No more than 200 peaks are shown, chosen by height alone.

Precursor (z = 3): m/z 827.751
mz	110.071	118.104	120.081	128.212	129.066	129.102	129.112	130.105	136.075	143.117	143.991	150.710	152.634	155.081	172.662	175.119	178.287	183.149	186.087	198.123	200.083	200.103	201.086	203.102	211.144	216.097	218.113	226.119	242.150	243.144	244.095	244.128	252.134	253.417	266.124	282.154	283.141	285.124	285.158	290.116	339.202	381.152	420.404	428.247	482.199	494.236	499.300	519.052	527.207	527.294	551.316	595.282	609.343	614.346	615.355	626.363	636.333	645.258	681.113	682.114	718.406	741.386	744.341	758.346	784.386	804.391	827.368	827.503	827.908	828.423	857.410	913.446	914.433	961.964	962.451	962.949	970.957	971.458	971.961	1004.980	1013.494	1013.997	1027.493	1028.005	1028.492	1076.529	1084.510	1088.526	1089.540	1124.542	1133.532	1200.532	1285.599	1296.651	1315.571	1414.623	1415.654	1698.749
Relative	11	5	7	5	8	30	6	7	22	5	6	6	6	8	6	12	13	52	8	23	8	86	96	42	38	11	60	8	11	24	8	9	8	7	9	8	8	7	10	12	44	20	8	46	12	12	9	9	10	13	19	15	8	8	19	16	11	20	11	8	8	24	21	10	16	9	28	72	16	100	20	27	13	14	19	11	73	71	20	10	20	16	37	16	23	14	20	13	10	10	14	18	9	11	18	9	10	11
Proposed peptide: [Carbamidomethyl]-GKGQVVDGDNGIVYTHQDIPIQA (prob. 0.70) / none of these (prob. 0.30)
Neutral mass: 2480.231 Da
Marked peaks: 201.086 -> y2-NH3; 200.103 -> y2-H2O; 970.957 -> b18²⁺; 971.458 -> b18²⁺ isotope; 218.113 -> y2; 428.247 -> y4; 339.202 -> int. PIQ; 1027.493 -> b10; 913.446 -> b9; 243.144 -> b2; 741.386 -> b7; 1028.492 -> b10 isotope; 136.075 -> Y immonium; 381.152 -> int. HQD; 971.961 -> b18²⁺ 2nd isotope; 1084.510 -> b11; 962.451 -> b18-NH3²⁺; 626.363 -> b6; 961.964 -> b18-H2O²⁺; 527.294 -> b5; 482.199 -> int. THQD; 494.236 -> int. HQDI; 110.071 -> H immonium; 962.949 -> b18-NH3²⁺ isotope; 1296.651 -> b13; 285.158 -> int. GQV; 499.300 -> a5; 283.141 -> b3-NH3; 609.343 -> b6-NH3; 282.154 -> b3-H2O; 226.119 -> b2-NH3

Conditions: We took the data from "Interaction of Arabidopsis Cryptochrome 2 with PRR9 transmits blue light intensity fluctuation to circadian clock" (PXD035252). The sample was sourced from Arabidopsis thaliana. Sample conditions: genotype: PRR9:PRR9-GFP transgenic; material: seedlings; treatment: blue light 40 µmol m-2 s-1; time: 5 h blue light from ZT0 (ZT5); medium: MS medium with 3% sucrose; extract: GFP-Trap immunoprecipitation of PRR9-GFP, on-bead trypsin digest. The peptides come from proteins digested with trypsin. Which instrument and fragmentation? Orbitrap Fusion Lumos and HCD.